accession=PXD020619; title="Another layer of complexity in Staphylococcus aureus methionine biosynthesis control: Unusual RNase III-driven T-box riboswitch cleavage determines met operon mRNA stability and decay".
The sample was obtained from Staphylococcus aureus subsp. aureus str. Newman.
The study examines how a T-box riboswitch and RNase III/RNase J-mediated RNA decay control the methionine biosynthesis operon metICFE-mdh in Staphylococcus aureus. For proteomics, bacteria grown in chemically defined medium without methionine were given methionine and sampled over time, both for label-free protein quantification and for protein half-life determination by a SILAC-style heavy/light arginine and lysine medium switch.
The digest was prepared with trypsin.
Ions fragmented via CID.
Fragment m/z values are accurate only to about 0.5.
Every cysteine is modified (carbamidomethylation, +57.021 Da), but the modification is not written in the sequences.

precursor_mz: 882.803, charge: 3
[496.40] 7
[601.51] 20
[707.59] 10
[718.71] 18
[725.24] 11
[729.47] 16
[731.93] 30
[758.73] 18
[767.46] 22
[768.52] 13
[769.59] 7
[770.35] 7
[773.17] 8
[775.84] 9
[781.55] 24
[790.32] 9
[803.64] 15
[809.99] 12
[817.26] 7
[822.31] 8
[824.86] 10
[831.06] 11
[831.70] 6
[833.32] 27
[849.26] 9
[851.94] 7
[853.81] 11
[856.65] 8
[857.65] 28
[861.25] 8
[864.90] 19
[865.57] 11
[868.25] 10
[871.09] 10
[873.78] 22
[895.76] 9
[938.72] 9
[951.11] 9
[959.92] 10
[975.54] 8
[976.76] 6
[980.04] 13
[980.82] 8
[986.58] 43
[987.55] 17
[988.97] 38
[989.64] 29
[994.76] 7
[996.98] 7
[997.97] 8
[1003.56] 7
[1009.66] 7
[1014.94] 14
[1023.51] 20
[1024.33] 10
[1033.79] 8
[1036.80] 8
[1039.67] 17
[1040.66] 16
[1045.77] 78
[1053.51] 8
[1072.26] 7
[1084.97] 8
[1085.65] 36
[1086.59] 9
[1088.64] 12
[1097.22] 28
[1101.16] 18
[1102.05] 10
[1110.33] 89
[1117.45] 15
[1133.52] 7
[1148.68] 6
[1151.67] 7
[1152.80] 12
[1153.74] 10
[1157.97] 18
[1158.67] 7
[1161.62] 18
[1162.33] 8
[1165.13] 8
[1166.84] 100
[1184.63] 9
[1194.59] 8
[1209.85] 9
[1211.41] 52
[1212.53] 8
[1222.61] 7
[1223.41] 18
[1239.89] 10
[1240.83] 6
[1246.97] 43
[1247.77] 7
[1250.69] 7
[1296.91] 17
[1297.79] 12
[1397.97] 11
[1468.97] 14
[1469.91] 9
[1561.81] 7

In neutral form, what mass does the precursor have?
2645.387 Da = 3 × (m/z − 1.00728).

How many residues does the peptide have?
Residues: 23.

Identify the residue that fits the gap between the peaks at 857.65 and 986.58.
Subtraction gives 128.93, which matches the residue mass of glutamate (E) (129.04).

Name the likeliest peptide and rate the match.
SNILELNEQGIK(+8)DVVEQQFEVAK(+8), firm, 99%

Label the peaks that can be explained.
mz,ion
601.51,y5
718.71,y12++
729.47,y6
731.93,b13++
767.46,b7-NH3
768.52,b7-NH3 isotope
781.55,b14++
803.64,y14++
831.06,b15++
857.65,y7
895.76,b16++
959.92,b17++
986.58,y8
987.55,y8 isotope
988.97,y17++
1023.51,b18++ or b9-H2O
1045.77,y18++
1085.65,y9
1086.59,y9 isotope
1097.22,b19++
1110.33,y19++
1152.80,b20-H2O++
1161.62,b20++
1166.84,y20++
1184.63,y10
1211.41,b21++
1223.41,y21++
1246.97,b22++
1561.81,b14

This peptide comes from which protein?
Fructose-bisphosphate aldolase class 1 (fda, A6QK93), residues 141 to 163.

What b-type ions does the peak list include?
b13, b14, b15, b16, b17, b19, b20, b21 and b22.